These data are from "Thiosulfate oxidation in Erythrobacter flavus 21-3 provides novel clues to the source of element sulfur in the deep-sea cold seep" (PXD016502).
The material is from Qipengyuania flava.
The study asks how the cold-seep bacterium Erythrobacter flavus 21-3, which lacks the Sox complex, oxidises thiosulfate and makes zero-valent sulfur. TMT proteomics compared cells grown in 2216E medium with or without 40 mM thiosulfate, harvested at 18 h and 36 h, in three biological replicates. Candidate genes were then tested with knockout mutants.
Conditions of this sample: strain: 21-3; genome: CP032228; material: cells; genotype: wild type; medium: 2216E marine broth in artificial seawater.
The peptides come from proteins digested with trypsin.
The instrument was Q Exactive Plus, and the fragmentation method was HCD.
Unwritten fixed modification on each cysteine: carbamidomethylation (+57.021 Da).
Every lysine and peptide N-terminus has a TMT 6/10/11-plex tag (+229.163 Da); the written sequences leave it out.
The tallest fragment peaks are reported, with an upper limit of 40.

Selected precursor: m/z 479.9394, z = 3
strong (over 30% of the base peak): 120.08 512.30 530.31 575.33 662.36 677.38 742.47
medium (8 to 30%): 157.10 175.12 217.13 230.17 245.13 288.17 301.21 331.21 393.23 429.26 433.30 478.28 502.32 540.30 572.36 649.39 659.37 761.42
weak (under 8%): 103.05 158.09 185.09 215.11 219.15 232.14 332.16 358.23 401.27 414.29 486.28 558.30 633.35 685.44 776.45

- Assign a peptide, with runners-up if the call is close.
  AGATFVSPFVGR 99%

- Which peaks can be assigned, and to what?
  120.08: imm F, 157.10: int VG, 158.09: y1-NH3, 175.12: y1, 185.09: int SP, 215.11: y2-NH3, 217.13: int PF-CO, 230.17: cleaved tag, 232.14: y2, 245.13: int PF, 288.17: y5++, 301.21: b1, 331.21: y3, 332.16: int SPF, 358.23: b2, 401.27: a3, 429.26: b3, 478.28: y4, 502.32: a4, 512.30: b4-H2O, 530.31: b4, 558.30: y5-NH3, 575.33: y5, 649.39: a5, 659.37: b5-H2O, 662.36: y6, 677.38: b5, 761.42: y7, 776.45: b6

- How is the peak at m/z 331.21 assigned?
  The peak at m/z 331.21 belongs to y3, i.e. the last 3 residues (VGR), charge 1+.

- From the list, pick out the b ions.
  b1, b2, b3, b4, b5 and b6.

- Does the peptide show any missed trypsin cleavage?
  The peptide contains none.

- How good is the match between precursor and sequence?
  That is an error of -1.1 ppm, since the calculated m/z is 479.9399.